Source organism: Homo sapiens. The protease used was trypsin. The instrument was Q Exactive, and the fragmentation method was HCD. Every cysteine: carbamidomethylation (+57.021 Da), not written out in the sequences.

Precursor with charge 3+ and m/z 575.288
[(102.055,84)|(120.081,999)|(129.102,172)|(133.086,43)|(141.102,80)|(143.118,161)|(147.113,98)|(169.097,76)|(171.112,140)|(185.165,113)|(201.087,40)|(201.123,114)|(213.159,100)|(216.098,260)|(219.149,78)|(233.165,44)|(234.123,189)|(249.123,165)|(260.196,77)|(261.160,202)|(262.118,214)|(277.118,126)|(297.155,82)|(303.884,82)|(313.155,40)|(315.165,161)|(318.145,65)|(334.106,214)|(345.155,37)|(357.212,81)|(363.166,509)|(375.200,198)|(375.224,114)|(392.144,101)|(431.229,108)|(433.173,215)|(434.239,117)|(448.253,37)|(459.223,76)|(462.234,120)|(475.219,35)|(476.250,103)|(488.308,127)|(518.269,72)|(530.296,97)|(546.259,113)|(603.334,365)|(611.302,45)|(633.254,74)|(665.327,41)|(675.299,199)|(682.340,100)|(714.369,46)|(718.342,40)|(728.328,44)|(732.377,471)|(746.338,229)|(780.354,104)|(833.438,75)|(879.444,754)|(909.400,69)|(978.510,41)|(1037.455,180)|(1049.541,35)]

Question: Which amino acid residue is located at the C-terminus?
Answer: Lysine [K].

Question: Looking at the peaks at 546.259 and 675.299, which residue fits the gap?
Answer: Observed difference: 129.040. Matching residue: glutamate (E). Residue mass: 129.043.

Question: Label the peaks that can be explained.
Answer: 147.113 -> y_1, 260.196 -> y_2, 375.224 -> y_3, 488.308 -> y_4, 603.334 -> y_5, 732.377 -> y_6, 879.444 -> y_7, 978.510 -> y_8, 1049.541 -> y_9, 334.106 -> b_3, 433.173 -> b_4, 546.259 -> b_5, 675.299 -> b_6, 746.338 -> b_7, 129.102 -> y_1-H2O, 357.212 -> y_3-H2O, 714.369 -> y_6-H2O, 611.302 -> b_6-CH4SO, 682.340 -> b_7-CH4SO, 728.328 -> b_7-H2O, 718.342 -> a_7, 143.118 -> AV-CO internal, 171.112 -> AV internal, 185.165 -> VI-CO internal, 201.087 -> EA internal, 213.159 -> VI internal, 249.123 -> FE-CO internal, 277.118 -> FE internal, 392.144 -> FED internal, 475.219 -> DM[+15.9949]VI internal, 102.055 -> immonium E, 120.081 -> immonium F

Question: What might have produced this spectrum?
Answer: ADM[+15.9949]VIEAVFEDLS[+27.9949]LK
Confidence in the match: good, 90%

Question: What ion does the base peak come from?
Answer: m/z 120.081 is immonium F: the immonium ion of phenylalanine.